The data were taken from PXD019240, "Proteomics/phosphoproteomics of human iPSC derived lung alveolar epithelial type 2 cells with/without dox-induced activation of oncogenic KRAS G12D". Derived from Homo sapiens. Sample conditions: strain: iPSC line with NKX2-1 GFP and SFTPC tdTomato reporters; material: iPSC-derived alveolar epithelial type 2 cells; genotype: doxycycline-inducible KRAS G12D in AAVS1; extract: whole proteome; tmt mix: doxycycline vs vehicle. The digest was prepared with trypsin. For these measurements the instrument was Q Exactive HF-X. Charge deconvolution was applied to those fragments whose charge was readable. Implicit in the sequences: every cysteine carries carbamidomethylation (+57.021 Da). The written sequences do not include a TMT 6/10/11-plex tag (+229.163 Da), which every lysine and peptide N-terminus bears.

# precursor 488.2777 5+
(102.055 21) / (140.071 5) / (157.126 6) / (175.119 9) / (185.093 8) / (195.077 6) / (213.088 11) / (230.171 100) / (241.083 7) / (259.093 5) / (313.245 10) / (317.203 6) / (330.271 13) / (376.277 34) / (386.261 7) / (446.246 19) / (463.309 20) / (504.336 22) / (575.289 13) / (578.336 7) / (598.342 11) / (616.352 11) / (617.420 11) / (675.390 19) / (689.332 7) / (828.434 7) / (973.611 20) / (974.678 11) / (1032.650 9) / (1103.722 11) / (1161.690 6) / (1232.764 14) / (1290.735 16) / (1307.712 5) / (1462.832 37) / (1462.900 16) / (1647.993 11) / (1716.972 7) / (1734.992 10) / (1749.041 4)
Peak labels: 376.28 -> y1 +K, 463.31 -> y2 +S, 578.34 -> y3 +D, 675.39 -> y4 +P, 1032.65 -> y5 +K, 1161.69 -> y6 +E, 1290.74 -> y7 +E, 1647.99 -> y8 +K, 1749.04 -> y9 +T, 317.20 -> b1 +S, 446.25 -> b2 +E, 575.29 -> b3 +E, 689.33 -> b4 +N, 598.34 -> internal KEE-H2O, 616.35 -> internal KEE, 973.61 -> internal KEEK, 102.06 -> imm(E), 230.17 -> whole tag
Peptide call: SEENTKEEKPDSK [secure]
Modifications: only the fixed ones | Molecular formula: C93[13C]16H181N21[15N]4O36 | Mass error: +0.1 ppm | Matched intensity: 59% | Backbone bonds with an ion: 12 of 12 | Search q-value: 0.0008